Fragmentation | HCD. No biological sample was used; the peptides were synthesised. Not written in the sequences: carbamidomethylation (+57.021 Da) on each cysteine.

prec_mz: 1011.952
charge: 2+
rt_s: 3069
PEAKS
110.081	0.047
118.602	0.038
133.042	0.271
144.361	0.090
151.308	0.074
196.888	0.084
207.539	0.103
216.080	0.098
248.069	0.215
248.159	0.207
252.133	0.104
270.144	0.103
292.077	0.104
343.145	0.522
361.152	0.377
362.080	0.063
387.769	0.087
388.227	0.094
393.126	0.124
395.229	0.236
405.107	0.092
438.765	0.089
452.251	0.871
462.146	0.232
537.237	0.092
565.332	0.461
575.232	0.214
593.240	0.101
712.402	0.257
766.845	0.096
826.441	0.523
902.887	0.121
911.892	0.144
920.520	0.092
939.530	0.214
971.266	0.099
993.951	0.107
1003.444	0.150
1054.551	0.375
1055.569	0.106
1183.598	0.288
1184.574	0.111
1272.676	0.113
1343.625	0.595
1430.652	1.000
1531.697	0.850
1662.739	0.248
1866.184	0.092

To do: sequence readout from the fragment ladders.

The 2+ precursor at m/z 1011.952 corresponds to a neutral mass of 2021.889 Da.

y series, read from the C-terminus, beginning at water plus a proton (19.018):
y2 248.159: +229.141 = a gap that may be K + T (this step gives no order)
y3 395.229: +147.070 = F
y4 452.251: +57.022 = G
y5 565.332: +113.081 = L/I
y6 712.402: +147.070 = F
y7 826.441: +114.039 = N
y8 939.530: +113.089 = L/I
y9 1054.551: +115.021 = D
y10 1183.598: +129.047 = E
y11 1343.625: +160.027 = C(+57.02)
y12 1430.652: +87.027 = S
y13 1531.697: +101.045 = T
y14 1662.739: +131.042 = M
From: last y ion; to: whole peptide (MH+); difference: 360.16 = unidentified residues

b ladder, starting at 1.007 for a proton, read from the N-terminus:
b ion 361.152: +360.145 = unidentified residues
b ion 593.240: +232.088 = a gap that may be M + T (this step gives no order)

These steps get as far as {360.145}MTSCEDLNFLGF{229.141}, leaving the gaps open. L is written for L/I.

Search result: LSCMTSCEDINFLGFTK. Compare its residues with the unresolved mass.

360.145 = LSC[+57.0215] (calculated 360.147)
229.141 = TK (calculated 229.143)
Calculated mass 2021.890 Da; observed 2021.889 Da.

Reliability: 0.99
Ion assignments: 1430.652: y(12), 452.251: y(4), 1531.697: y(13), 1343.625: y(11), 826.441: y(7), 343.145: b(3)-H2O, 565.332: y(5), 361.152: b(3), 1054.551: y(9), 1183.598: y(10), 133.042: imm. C(cam), 712.402: y(6), 1662.739: y(14), 395.229: y(3), 248.069: int. SC, 575.232: b(5)-H2O, 939.530: y(8), 248.159: y(2), 1003.444: p-NH3(2+), 911.892: y(15)(2+), 393.126: int. CMT, 902.887: y(15)-H2O(2+), 292.077: int. CM, 593.240: b(5), 405.107: int. CED